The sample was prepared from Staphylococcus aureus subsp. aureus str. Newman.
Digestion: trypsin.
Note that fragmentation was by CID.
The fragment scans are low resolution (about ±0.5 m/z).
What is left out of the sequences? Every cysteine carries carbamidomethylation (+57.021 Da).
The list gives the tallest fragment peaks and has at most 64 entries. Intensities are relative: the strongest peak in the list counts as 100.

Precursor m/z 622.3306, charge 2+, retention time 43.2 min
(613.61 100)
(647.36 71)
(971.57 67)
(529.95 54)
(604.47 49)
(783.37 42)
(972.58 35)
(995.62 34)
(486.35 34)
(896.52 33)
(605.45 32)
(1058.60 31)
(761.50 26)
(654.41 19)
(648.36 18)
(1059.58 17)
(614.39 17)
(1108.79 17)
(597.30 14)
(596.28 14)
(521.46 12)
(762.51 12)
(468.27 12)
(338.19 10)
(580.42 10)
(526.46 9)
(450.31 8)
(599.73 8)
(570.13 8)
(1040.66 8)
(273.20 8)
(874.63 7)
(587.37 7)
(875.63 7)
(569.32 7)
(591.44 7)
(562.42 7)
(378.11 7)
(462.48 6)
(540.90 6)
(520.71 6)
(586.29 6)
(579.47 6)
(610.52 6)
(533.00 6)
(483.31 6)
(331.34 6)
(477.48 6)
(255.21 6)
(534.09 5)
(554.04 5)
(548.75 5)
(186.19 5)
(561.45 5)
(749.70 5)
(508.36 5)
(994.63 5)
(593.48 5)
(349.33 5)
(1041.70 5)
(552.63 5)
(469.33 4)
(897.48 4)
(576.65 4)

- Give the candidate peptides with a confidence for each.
  GKSPLNPNNFR (prob. 0.99)

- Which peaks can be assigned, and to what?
  y5	647.36
y6	761.50
y7	874.63
y8	971.57
y8++	486.35
y9	1058.60
y9++	529.95
b2	186.19
b3	273.20
b5	483.31
b6	597.30
y9-H2O	1040.66
b3-H2O	255.21
b6-H2O	579.47
b6-NH3	580.42
b10-H2O++	526.46
p-H2O++	613.61
y5 isotope	648.36
y6 isotope	762.51
y8 isotope	972.58
y9-H2O isotope	1041.70
y9 isotope	1059.58

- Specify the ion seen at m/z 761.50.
  That's y6 at m/z 761.50, in other words the last 6 residues (NPNNFR), charge 1+.

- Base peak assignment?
  For m/z 613.61, the assignment is p-H2O++: the whole peptide after loss of water.

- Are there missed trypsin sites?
  Count: 1. Location: after K2.

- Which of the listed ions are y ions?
  y5, y6, y7, y8 and y9.